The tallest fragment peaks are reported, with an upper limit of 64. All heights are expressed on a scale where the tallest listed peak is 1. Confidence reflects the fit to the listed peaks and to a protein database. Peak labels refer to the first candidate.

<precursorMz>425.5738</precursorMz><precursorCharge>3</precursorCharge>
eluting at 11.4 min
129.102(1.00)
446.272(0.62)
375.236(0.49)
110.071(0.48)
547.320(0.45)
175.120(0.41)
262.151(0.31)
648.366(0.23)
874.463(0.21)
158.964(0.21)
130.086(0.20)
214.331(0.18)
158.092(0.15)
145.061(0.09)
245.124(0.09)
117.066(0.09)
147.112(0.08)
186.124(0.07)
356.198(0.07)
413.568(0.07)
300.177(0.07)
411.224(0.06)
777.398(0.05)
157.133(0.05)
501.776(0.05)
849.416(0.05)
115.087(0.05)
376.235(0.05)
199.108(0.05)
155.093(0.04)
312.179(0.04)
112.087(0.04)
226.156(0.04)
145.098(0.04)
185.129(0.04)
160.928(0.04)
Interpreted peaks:
* 112.09 = imm(R-NH3)
* 117.07 = a2
* 145.06 = b2
* 157.13 = AL-CO internal
* 158.09 = y1-NH3
* 175.12 = y1
* 185.13 = AL internal
* 186.12 = GK internal
* 226.16 = KP internal
* 245.12 = y2-NH3
* 262.15 = y2
* 375.24 = y3
* 446.27 = y4
* 501.78 = y9^2
* 547.32 = y5
* 648.37 = y6
* 874.46 = y8
Suggested sequence: SGKKPETTALSR
Posterior probability: 0.99
Modified residues: none
Molecular formula: C53H95N17O19
Monoisotopic mass: 1273.6990 Da
Error: +0.4 ppm
Matched intensity: 55%
Bond coverage: 9 of 11
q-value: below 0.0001
From protein: HMG box domain-containing protein (DPMN_024192, A0A9D4LNF9)

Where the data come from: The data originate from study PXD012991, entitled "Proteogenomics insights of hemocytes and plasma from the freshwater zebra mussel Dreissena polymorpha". The material is from Dreissena polymorpha. The peptides result from digestion with trypsin. MS used: Q Exactive.